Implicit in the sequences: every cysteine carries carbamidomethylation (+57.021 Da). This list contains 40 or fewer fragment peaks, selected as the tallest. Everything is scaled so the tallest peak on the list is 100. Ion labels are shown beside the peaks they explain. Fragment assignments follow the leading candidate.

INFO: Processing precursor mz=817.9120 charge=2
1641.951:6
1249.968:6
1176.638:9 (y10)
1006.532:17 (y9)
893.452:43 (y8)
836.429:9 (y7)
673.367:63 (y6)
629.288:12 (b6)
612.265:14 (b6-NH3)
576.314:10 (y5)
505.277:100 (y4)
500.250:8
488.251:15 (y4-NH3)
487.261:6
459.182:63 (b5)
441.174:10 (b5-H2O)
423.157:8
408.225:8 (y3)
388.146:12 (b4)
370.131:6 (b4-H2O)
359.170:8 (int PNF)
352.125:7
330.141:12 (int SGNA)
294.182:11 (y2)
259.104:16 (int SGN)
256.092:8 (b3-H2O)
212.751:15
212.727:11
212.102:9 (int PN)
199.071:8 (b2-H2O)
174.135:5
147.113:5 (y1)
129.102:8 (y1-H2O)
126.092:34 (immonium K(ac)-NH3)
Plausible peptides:
#1 [+42.0106]-SSGNAK[+42.0106]IGYPAPNFK | 99%
PTMs: acetylation on the N-terminus and acetylation on K6
Molecular formula: C74H111N19O23
Matched intensity: 88%
Protein: Peroxiredoxin-1 (Prdx1, P35700)
Location: 2-16
Precursor neutral mass: 1633.809 Da
Order taken from the database: S1-N4

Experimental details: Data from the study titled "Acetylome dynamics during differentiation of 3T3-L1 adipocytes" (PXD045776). Organism: Mus musculus. Recorded for this sample: strain: 3T3-L1; material: differentiating adipocyte cells; extract: acetyl-lysine peptide immunoaffinity enrichment. Digestion was done with trypsin. Acquired on Q Exactive HF.